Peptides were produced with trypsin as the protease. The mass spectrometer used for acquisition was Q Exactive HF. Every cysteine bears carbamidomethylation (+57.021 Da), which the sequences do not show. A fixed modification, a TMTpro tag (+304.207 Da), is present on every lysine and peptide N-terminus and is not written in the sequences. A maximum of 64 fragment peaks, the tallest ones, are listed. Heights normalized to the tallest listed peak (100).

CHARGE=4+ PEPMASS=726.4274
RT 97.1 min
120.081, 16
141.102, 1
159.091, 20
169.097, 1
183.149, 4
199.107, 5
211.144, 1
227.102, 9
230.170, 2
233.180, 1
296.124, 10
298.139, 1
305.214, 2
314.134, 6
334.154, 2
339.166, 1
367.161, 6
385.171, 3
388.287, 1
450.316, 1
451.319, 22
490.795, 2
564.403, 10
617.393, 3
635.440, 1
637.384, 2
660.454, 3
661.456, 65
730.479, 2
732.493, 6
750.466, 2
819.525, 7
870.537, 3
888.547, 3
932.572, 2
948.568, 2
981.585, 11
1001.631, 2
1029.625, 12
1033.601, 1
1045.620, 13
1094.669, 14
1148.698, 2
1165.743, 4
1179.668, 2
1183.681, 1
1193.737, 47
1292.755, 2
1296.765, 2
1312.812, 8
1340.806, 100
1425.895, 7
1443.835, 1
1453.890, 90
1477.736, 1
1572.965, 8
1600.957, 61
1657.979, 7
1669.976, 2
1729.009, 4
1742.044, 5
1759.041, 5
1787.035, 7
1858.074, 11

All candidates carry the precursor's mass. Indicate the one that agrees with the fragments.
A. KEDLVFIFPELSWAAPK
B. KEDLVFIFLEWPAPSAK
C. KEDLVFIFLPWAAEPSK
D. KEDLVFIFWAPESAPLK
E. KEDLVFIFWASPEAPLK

KEDLVFIFWAPESAPLK, labeled D. Matched fragment ions of the b and y series: 7 for A, 7 for B, 7 for C, 15 for D and 13 for E.

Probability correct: 99%
Assigned peaks: F immonium = 120.08 | internal-AP-CO = 141.10 | W immonium = 159.09 | internal-AP = 169.10 | internal-PL-CO = 183.15 | internal-PE-CO = 199.11 | internal-PL = 211.14 | internal-PE = 227.10 | internal-PES-H2O = 296.12 | internal-APE = 298.14 | tag ion = 305.21 | internal-PES = 314.13 | internal-FW = 334.15 | internal-APES = 385.17 | y1 = 451.32 | y2 = 564.40 | y3 = 661.46 | y4 = 732.49 | y5 = 819.53 | y6 = 948.57 | b3 = 981.59 | y7 = 1045.62 | b4 = 1094.67 | a5 = 1165.74 | b5 = 1193.74 | a6 = 1312.81 | b6 = 1340.81 | a7 = 1425.90 | b7 = 1453.89 | a8 = 1572.97 | b8 = 1600.96 | a9 = 1759.04 | b9 = 1787.04 | b10 = 1858.07